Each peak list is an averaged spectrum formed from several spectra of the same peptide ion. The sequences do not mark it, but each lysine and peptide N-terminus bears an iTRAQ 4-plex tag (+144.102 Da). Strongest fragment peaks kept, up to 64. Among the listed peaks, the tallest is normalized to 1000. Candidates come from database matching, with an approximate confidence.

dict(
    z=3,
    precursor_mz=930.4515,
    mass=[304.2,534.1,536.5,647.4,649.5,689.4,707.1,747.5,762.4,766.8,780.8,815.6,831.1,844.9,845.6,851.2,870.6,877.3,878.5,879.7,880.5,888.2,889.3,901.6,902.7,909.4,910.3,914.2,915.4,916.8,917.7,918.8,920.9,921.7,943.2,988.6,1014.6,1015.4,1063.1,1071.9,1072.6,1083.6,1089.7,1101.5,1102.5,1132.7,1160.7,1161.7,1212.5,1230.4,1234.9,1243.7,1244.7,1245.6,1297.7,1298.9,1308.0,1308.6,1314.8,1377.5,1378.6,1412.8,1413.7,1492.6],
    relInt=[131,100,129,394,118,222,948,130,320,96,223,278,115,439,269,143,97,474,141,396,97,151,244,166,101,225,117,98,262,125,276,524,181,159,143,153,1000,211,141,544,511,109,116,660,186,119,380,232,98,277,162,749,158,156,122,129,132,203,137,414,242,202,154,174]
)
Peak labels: 304.2 -> y2 | 534.1 -> y4 | 647.4 -> y5 | 762.4 -> y6 | 877.3 -> y7 | 1101.5 -> y9 | 1230.4 -> y10 | 1377.5 -> y11 | 689.4 -> y11^2 | 1492.6 -> y12 | 815.6 -> y13^2 | 851.2 -> y14^2 | 901.6 -> y15^2 | 747.5 -> b4 | 917.7 -> b6 | 988.6 -> b7 | 1089.7 -> b8 | 1160.7 -> b9 | 1297.7 -> b10 | 649.5 -> b10^2 | 1412.8 -> b11 | 707.1 -> b11^2 | 844.9 -> b13^2 | 1071.9 -> b17^2 | 1243.7 -> b20^2 | 1308.0 -> b21^2 | 1083.6 -> y9-18 | 1212.5 -> y10-18 | 879.7 -> b14-18^2 | 1063.1 -> b17-18^2 | 1132.7 -> a9 | 1014.6 -> y8 or b16^2 | 878.5 -> y7 isotope | 1102.5 -> y9 isotope | 1161.7 -> b9 isotope | 1378.6 -> y11 isotope | 1413.7 -> b11 isotope
Shortlist:
1. RIWFGIATAHDFESHDDITEER (0.99)
Calculated monoisotopic mass: 2788.3327 Da
Explained intensity: 68%
Source protein: Photosystem I P700 chlorophyll a apoprotein A2 (psaB, P56767)
Residues: 20-41

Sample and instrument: The sample was prepared from Arabidopsis thaliana. Dissociation method: CID. Fragments were measured at unit resolution, so match them within 0.5 m/z.